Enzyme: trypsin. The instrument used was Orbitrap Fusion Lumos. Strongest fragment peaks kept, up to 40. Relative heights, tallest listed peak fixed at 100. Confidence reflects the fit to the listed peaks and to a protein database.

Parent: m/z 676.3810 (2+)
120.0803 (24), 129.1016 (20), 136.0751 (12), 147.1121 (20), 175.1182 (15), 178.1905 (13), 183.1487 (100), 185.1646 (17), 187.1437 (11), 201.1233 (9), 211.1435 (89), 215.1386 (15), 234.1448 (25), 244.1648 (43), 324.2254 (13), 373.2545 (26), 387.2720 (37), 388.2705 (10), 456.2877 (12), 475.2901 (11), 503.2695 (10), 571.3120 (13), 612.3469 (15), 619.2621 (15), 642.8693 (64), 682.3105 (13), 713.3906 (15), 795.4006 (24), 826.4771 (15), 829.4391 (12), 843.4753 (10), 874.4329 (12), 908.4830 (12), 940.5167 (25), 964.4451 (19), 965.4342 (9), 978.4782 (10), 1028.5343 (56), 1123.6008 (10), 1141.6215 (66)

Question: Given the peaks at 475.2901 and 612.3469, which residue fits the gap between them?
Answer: With a residue mass of 137.0589, histidine (H) matches the gap of 137.0568.

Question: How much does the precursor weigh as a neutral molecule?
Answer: The calculation (m/z − 1.00728) × 2 returns 1350.747 Da.

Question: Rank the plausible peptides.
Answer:
* PLLSDLTHQISK [99%]

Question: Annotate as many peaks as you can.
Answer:
129.1016	y1-H2O
147.1121	y1
183.1487	a2
187.1437	int. LT-CO
201.1233	int. LS
211.1435	b2
215.1386	int. LT
234.1448	y2
324.2254	b3
475.2901	y4
503.2695	b9 2+
571.3120	y10 2+
612.3469	y5
713.3906	y6
826.4771	y7
1028.5343	y9
1123.6008	y10-H2O
1141.6215	y10

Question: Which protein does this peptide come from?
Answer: Peroxiredoxin-4 (PRDX4, Q13162), residues 175 to 186.

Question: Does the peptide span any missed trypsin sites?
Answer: No missed cleavages.